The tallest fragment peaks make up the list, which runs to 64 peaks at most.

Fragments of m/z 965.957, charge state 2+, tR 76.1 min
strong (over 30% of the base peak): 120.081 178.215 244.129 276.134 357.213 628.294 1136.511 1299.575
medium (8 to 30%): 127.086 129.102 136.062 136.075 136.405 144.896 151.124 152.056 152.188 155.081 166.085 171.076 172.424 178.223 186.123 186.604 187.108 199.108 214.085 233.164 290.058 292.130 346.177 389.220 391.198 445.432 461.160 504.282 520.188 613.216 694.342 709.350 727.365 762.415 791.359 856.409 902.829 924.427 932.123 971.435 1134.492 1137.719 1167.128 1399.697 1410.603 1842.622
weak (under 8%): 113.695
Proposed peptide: SGVLFQYPDTEGKVEDF
Certainty: near certain
Modified residues: none
Elemental formula: C88H127N19O30
Matched intensity: 42%
Backbone bonds with an ion: 8 of 16
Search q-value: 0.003
Source protein: Glycine dehydrogenase (decarboxylating), mitochondrial (GLDC, P23378)
Observed mass: 1929.899 Da
Assigned peaks: 120.081 is imm. F, 136.075 is imm. Y, 166.085 is y1, 244.129 is b3, 357.213 is b4, 389.220 is int LFQ, 504.282 is b5, 628.294 is int PDTEGK, 694.342 is y6, 924.427 is y8, 1136.511 is y10, 1299.575 is y11, 1410.603 is y12-NH3

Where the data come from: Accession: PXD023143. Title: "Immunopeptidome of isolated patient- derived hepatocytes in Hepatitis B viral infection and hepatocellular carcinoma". Source species: Homo sapiens. The sample: extract: HLA-I bound peptides (immunoprecipitation). Keep in mind that nobody digested this sample with a protease before measuring it. The fragmentation method was HCD, and the measurements were made on Orbitrap Fusion Lumos.